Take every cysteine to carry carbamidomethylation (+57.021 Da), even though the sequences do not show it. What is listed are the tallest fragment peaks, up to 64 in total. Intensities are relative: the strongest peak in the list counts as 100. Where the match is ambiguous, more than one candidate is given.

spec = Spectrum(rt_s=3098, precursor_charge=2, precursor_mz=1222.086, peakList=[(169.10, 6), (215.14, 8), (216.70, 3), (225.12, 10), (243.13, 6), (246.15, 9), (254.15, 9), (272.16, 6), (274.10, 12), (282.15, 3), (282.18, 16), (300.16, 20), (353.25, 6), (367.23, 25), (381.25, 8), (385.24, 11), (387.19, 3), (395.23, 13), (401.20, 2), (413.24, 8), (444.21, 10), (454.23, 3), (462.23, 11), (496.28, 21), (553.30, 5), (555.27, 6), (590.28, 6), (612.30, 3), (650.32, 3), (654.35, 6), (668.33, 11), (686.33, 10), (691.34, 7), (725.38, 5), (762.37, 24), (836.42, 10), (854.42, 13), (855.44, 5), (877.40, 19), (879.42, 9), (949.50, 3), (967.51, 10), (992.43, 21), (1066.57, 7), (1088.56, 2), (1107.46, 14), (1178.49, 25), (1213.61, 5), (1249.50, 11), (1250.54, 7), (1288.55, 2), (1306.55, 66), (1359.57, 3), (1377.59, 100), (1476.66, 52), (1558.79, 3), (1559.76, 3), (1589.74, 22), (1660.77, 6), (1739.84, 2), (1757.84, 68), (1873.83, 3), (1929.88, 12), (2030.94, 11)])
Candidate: ELGITGDPALVAGAADDDATQSERA
Conf.: 99%
Molecular formula: C100H163N29O42; Theoretical neutral mass: 2442.1510 Da; Explained intensity: 86%; Bonds covered: 19 of 24; Organism: Frankia alni; Neutral mass: 2442.157 Da; Residues whose order the peaks leave open: E1-L2, G6-D7, G13-A14, S22-E23, R24-A25
Fragment matches: int. PA 169.10, a2 215.14, b2-H2O 225.12, b2 243.13, y2 246.15, a3 272.16, int. TGD 274.10, b3-H2O 282.15, int. PAL 282.18, b3 300.16, int. PALV 381.25, a4 385.24, int. ITGD 387.19, b4-H2O 395.23, b4 413.24, y4 462.23, b5-H2O 496.28, b6-H2O 553.30, y5 590.28, b7-H2O 668.33, b7 686.33, y6 691.34, y7 762.37, b9-H2O 836.42, b9 854.42, y8 877.40, y18 2+ 879.42, b10-H2O 949.50, b10 967.51, y9 992.43, b11 1066.57, y10 1107.46, y11 1178.49, y13-H2O 1288.55, y13 1306.55, y14-H2O 1359.57, y14 1377.59, y15 1476.66, y16 1589.74, y17 1660.77, y18-H2O 1739.84, y18 1757.84, y20 1929.88, y21 2030.94

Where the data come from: The origin of the sample is Frankia alni ACN14a. Sample conditions: strain: ACN14a. Digestion was done with trypsin. The data come from Q Exactive.